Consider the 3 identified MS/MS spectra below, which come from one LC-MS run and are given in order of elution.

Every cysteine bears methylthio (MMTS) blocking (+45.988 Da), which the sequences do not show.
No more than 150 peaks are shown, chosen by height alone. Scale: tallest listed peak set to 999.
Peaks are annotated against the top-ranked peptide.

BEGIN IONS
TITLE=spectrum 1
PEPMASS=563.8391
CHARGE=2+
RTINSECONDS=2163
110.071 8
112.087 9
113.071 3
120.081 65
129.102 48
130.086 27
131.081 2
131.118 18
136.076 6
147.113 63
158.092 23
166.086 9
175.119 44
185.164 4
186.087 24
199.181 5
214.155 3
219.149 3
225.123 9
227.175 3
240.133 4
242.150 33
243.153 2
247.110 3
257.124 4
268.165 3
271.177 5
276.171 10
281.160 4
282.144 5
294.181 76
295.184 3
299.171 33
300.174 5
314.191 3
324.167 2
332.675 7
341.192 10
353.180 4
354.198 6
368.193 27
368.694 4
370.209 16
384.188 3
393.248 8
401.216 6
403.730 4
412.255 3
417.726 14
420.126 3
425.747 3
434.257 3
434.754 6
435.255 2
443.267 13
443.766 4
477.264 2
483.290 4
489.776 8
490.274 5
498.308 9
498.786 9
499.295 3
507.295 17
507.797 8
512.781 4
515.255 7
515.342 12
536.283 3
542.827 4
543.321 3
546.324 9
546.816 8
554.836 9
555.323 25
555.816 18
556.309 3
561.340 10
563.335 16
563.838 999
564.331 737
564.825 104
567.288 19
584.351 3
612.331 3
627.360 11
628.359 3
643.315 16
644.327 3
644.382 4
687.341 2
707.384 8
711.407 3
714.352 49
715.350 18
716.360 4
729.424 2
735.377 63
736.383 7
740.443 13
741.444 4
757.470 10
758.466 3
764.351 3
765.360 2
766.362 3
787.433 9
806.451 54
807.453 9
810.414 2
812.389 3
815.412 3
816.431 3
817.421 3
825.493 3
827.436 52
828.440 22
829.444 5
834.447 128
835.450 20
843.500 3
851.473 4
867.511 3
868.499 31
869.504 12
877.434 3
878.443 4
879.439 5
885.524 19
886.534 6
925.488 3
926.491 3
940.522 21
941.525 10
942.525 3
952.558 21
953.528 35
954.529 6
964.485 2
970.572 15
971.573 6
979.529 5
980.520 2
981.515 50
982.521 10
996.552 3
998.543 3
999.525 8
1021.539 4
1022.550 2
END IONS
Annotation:
mz,ion
175.119,y1
515.342,y4
644.382,y5
757.470,y6
885.524,y7
443.267,y7²⁺
507.295,y8²⁺
242.150,b2
370.209,b3
483.290,b4
612.331,b5
952.558,b8
158.092,y1-NH3
314.191,y2-NH3
498.308,y4-NH3
627.360,y5-NH3
740.443,y6-NH3
867.511,y7-H2O
868.499,y7-NH3
434.257,y7-H2O²⁺
434.754,y7-NH3²⁺
996.552,y8-NH3
498.786,y8-NH3²⁺
225.123,b2-NH3
353.180,b3-NH3
214.155,a2
554.836,precursor-H2O²⁺
555.323,precursor-NH3²⁺
563.838,precursor²⁺
112.087,imm(R-NH3)
243.153,b2 13C
435.255,y7-NH3²⁺ 13C
443.766,y7²⁺ 13C
507.797,y8²⁺ 13C
628.359,y5-NH3 13C
741.444,y6-NH3 13C
869.504,y7-NH3 13C
886.534,y7 13C
Proposed peptide: LQQLEALRR
Posterior probability: 99%
Lower-ranked matches: none
Mass error: +1.6 ppm; Backbone bonds with an ion: 6 of 8; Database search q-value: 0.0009

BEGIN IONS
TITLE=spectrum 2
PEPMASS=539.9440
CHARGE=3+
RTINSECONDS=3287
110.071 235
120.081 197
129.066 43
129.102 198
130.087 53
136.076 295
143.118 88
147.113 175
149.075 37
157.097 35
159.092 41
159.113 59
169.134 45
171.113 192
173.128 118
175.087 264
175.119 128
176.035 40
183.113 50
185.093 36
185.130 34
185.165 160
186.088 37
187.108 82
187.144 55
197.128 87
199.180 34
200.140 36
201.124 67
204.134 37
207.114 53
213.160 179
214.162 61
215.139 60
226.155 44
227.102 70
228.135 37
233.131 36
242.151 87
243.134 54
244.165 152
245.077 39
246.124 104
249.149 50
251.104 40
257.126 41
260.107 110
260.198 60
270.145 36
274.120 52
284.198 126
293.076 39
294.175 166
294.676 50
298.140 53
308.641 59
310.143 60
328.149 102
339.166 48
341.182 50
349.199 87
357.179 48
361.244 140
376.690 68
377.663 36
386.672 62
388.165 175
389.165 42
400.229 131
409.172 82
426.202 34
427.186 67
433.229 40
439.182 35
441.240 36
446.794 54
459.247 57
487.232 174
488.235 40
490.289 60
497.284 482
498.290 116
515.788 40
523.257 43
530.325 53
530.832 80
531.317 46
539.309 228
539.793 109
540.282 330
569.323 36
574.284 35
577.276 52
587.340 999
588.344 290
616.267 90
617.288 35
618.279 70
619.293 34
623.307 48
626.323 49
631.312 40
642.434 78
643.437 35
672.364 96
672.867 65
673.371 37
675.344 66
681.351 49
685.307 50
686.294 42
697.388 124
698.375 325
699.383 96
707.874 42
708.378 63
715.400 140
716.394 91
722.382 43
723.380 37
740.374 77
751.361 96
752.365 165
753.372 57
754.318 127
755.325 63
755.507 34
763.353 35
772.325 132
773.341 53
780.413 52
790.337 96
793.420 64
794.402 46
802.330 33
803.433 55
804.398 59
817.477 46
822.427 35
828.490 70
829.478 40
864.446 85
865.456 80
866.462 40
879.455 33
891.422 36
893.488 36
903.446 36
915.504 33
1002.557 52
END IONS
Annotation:
mz,ion
147.113,y1
260.198,y2
361.244,y3
490.289,y4
587.340,y5
294.175,y5²⁺
715.400,y6
828.490,y7
915.504,y8
1002.557,y9
260.107,b2
388.165,b3
487.232,b4
616.267,b5
790.337,b7
129.102,y1-H2O
130.087,y1-NH3
569.323,y5-H2O
697.388,y6-H2O
698.375,y6-NH3
349.199,y6-H2O²⁺
685.307,b6-H2O
686.294,b6-NH3
772.325,b7-H2O
328.149,int PET
339.166,int QVE-H2O
357.179,int QVE
294.676,y5²⁺ 13C
389.165,b3 13C
488.235,b4 13C
588.344,y5 13C
699.383,y6-NH3 13C
Proposed peptide: MQQVESSLQPETLK
Posterior probability: 99%
Lower-ranked matches: none
Mass error: +1.4 ppm; Backbone bonds with an ion: 12 of 13; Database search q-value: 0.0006

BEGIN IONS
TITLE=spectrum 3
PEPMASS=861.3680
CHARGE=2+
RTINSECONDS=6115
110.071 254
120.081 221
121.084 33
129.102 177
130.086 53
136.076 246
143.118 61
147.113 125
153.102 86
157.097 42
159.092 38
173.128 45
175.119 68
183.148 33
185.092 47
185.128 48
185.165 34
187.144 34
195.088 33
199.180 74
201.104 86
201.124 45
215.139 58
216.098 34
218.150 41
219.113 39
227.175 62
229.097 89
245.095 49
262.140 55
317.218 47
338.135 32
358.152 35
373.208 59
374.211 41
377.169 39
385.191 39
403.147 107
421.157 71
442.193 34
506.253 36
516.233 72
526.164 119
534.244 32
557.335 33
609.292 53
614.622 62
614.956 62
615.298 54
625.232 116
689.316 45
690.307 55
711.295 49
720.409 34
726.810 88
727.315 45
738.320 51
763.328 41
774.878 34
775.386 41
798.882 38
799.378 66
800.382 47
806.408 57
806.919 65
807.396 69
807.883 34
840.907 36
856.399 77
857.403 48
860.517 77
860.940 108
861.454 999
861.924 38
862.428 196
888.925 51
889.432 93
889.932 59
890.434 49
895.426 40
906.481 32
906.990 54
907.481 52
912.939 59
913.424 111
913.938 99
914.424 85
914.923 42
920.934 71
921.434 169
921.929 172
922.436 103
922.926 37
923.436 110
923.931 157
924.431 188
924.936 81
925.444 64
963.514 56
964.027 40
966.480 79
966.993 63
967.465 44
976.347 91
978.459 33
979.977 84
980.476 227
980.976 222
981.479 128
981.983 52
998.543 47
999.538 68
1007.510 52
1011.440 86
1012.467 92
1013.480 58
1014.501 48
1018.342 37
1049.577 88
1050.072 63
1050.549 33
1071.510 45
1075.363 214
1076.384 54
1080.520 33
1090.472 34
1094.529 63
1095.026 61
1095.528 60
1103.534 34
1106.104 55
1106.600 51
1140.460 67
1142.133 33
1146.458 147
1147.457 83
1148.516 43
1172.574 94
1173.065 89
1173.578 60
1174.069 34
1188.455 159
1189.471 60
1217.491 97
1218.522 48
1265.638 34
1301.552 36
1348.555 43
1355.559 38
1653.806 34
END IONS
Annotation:
mz,ion
147.113,y1
262.140,y2
377.169,y3
526.164,y4
625.232,y5
738.320,y6
1140.460,y9
1355.559,y11
726.810,y12²⁺
711.295,b7
129.102,y1-H2O
130.086,y1-NH3
159.092,imm(W)
727.315,y12²⁺ 13C
Proposed peptide: [Gln->pyro-Glu]-QASPSQESWIVCDDK
Posterior probability: 90%
Lower-ranked matches: none
Mass error: +8.2 ppm; Backbone bonds with an ion: 10 of 14; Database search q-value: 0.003

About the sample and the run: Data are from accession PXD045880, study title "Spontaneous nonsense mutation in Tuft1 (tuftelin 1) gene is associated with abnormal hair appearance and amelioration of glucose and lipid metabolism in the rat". The sample derives from Rattus norvegicus. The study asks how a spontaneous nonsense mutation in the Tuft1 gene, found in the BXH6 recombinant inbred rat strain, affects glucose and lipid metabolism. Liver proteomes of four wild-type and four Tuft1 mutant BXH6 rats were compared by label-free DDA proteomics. Experimental condition: strain: BXH6 recombinant inbred; material: liver; genotype: wild type. Protease: trypsin. Mass spectrometer: Orbitrap Exploris 480. Fragmentation method: HCD.